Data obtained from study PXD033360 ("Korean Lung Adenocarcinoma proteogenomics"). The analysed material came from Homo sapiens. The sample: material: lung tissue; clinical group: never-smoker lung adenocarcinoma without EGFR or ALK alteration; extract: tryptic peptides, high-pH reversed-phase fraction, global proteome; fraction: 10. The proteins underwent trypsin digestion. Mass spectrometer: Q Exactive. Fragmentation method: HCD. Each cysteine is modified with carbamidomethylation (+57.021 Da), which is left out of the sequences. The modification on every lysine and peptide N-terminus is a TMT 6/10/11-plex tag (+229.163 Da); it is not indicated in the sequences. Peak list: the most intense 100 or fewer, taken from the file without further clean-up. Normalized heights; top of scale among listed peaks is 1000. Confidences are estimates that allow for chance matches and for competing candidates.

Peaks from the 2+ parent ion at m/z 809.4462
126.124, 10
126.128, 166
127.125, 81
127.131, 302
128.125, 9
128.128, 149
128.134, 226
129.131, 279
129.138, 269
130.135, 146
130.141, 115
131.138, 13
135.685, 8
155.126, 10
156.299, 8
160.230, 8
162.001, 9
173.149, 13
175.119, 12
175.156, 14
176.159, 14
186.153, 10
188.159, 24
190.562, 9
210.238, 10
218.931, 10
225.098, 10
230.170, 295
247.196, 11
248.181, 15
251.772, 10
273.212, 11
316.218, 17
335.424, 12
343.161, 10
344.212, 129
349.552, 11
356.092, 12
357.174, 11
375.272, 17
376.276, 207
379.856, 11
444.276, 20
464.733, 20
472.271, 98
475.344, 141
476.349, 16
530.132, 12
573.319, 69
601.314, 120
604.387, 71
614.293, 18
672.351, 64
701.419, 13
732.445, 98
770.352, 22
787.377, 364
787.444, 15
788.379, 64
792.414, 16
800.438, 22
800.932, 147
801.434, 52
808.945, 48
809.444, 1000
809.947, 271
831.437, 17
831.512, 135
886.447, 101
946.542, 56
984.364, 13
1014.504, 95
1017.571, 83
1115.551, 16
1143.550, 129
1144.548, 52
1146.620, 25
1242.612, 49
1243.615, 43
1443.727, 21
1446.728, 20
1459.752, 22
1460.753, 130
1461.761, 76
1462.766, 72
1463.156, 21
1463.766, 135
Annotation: 376.28 y1 +K; 475.34 y2 +V; 604.39 y3 +E; 732.45 y4 +Q; 831.51 y5 +V; 946.54 y6 +D; 1017.57 y7 +A; 1146.62 y8 +E; 344.21 b1 +N; 472.27 b2 +Q; 601.31 b3 +E; 672.35 b4 +A; 787.38 b5 +D; 886.45 b6 +V; 1014.50 b7 +Q; 1143.55 b8 +E; 1242.61 b9 +V; 770.35 b5-NH3; 316.22 a1; 444.28 a2; 573.32 a3; 1115.55 a8; 800.44 prec-H2O^2+; 800.93 prec-NH3^2+; 809.44 prec^2+; 343.16 internal-DVQ; 357.17 internal-VQE; 230.17 whole tag; 126.12 reporter ion; 126.13 reporter ion; 127.13 reporter ion; 127.13 reporter ion; 128.13 reporter ion; 128.13 reporter ion; 128.13 reporter ion; 129.13 reporter ion; 129.14 reporter ion; 130.14 reporter ion; 130.14 reporter ion; 131.14 reporter ion; 476.35 y2 M+1; 788.38 b5 M+1; 801.43 prec-NH3^2+ M+1; 809.95 prec^2+ M+1; 1144.55 b8 M+1; 1243.62 b9 M+1
Peptide candidates:
  NQEADVQEVK, probability 0.99
PTMs: only the fixed ones; Mass error: +0.2 ppm; Share of listed intensity explained: 86%; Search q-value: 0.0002; Source protein: E3 ubiquitin-protein ligase RNF213 (RNF213, Q63HN8)